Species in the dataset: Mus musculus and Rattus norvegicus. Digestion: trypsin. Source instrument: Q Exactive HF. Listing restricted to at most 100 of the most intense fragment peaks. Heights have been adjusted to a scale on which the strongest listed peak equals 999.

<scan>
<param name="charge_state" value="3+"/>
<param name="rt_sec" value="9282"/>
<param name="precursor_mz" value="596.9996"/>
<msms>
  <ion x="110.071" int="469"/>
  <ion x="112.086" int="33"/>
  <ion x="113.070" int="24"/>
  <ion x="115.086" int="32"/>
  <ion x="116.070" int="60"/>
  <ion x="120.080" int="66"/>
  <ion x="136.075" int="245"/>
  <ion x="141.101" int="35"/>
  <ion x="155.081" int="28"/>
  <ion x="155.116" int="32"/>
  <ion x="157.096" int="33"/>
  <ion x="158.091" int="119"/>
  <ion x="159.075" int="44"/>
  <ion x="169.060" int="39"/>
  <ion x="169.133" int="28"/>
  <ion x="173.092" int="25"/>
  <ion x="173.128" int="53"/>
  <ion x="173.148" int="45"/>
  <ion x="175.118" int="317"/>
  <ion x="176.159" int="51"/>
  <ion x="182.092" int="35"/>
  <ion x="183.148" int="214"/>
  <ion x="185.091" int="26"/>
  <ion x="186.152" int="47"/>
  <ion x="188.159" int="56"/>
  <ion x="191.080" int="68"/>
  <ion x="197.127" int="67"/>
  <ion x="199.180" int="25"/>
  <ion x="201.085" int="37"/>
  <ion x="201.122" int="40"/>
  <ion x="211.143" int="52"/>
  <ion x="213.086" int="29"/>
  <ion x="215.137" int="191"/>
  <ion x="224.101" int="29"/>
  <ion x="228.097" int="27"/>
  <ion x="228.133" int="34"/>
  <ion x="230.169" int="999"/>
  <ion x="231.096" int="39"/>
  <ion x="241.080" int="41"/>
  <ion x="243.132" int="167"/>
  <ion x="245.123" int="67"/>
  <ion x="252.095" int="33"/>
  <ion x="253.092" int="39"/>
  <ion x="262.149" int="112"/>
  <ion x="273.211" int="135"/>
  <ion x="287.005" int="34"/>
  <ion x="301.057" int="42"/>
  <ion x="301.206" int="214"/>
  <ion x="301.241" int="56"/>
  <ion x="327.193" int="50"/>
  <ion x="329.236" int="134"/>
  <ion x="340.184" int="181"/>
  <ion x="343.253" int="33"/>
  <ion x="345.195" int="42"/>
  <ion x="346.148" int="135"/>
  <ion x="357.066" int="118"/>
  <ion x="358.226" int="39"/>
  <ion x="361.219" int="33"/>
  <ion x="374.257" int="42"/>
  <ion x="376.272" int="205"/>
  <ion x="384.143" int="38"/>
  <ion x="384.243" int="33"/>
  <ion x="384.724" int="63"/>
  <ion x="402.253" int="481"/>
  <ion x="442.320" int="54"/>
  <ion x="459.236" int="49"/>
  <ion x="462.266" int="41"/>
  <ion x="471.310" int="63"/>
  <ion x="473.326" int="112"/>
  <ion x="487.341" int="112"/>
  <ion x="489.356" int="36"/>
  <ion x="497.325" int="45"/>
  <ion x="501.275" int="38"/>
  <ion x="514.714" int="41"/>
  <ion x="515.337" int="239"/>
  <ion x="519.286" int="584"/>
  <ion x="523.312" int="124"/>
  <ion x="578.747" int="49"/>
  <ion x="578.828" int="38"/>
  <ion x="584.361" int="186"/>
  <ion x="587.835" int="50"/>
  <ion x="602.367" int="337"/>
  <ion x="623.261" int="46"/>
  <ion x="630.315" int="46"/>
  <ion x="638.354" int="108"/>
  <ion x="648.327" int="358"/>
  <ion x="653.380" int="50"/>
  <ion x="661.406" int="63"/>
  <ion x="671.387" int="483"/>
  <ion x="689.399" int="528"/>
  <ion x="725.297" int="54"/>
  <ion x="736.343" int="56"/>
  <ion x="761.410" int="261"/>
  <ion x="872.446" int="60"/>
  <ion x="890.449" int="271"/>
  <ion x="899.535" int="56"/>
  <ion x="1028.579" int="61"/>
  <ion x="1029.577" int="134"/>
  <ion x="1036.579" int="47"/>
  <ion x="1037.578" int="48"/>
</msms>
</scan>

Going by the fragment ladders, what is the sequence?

Precursor m/z 596.9996 at 3+ works out to 1787.977 Da neutral mass.

y series, C-terminal residue first, counted from water plus a proton (19.018):
y1 175.118: +156.100 = R
y2 262.149: +87.031 = S
y3 361.219: +99.070 = V
y4 462.266: +101.047 = T
y5 519.286: +57.020 = G
y6 648.327: +129.041 = E
y7 761.410: +113.083 = L/I
y8 890.449: +129.039 = E
Spacing between the final y ion and MH+: 898.54 = an unresolved gap

b series from the N-terminal end, starting value H+ (1.007):
b1 301.206: +300.199 = A with the terminal +229.16
b2 402.253: +101.047 = T
b3 515.337: +113.084 = L/I
b4 602.367: +87.030 = S
b5 689.399: +87.032 = S
b7 899.535: +210.136 = a mass that would fit L/I + P
b8 1028.579: +129.044 = E

Partial sequence: [+229.1629]-ATLSS[210.136 Da]ELEGTVSR. L = Leu or Ile.

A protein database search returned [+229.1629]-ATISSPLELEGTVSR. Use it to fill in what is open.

210.136 Da is PL, whose residues add up to 210.137.
The whole peptide comes to 1787.983 Da, against 1787.977 measured.

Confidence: 99%
Peak identities:
112.086: immonium R-17
157.096: internal SP-28
158.091: y_1-17
159.075: internal GT
173.128: internal IS-28
175.118: y_1
183.148: internal PL-28
185.091: internal SP
197.127: internal TI-18
201.122: internal IS
211.143: internal PL
215.137: internal TI
230.169: cleaved tag
243.132: internal LE
245.123: y_2-17
262.149: y_2
273.211: a_1
301.206: b_1
340.184: internal PLE
361.219: y_3
374.257: a_2
384.243: b_2-18
402.253: b_2
462.266: y_4
487.341: a_3
497.325: b_3-18
501.275: y_5-18
515.337: b_3
519.286: y_5
584.361: b_4-18
602.367: b_4
630.315: y_6-18
648.327: y_6
661.406: a_5
671.387: b_5-18
689.399: b_5
761.410: y_7
872.446: y_8-18
890.449: y_8
899.535: b_7
1028.579: b_8